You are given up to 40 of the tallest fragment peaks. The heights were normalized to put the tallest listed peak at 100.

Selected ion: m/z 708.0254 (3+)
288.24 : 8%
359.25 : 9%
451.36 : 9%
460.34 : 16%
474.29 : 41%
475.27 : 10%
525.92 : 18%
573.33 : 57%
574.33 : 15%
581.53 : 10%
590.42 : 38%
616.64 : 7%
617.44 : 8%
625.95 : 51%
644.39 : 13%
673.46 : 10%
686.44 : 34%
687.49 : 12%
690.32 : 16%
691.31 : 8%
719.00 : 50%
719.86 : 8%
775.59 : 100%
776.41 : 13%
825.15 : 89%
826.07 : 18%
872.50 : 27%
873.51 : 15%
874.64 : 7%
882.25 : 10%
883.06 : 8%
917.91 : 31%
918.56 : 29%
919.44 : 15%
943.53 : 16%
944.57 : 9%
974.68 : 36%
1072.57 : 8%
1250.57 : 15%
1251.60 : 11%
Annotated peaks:
288.24 y2 +LR
359.25 y3 +A
474.29 y4 +D
573.33 y5 +V
686.44 y6 +L
872.50 y7 +W
943.53 y8 +A
1072.57 y9 +E
690.32 b4
460.34 b6²⁺ +ND
525.92 b7²⁺ +M
590.42 b8²⁺ +E
1250.57 b9 +A
625.95 b9²⁺
719.00 b10²⁺ +W
775.59 b11²⁺ +L
825.15 b12²⁺ +V
882.25 b13²⁺ +D
917.91 b14²⁺ +A
974.68 b15²⁺ +L
581.53 b8-H2O²⁺
616.64 b9-H2O²⁺
475.27 y4+i
574.33 y5+i
687.49 y6+i
691.31 b4+i
873.51 y7+i
944.57 y8+i
1251.60 b9+i
Top candidate: (tmtpro)-QADANDMEAWLVDALR
Confidence: 0.99
Mods: a TMTpro tag on the N-terminus
Elemental formula: C85[13C]7H145N23[15N]2O30S
Calculated monoisotopic mass: 2121.0485 Da
Explained intensity: 85%
Bonds covered: 11 of 15
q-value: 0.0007
Peptide ends: one end was not made by the enzyme
Order not fixed by the main ion series: Q1-A4, N5-D6

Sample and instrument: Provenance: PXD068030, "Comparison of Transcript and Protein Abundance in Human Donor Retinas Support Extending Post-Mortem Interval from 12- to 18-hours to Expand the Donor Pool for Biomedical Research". The sample comes from Homo sapiens. The sample: material: retina (macular punch inferior to fovea); mixed in multiplex: post-mortem interval 12 h and 18 h, 7 donors; fraction: high pH fraction 23% acetonitrile. The digest was prepared with trypsin. The measurements used Orbitrap Eclipse as the mass spectrometer and CID for fragmentation. Fragment m/z values are accurate only to about 0.5.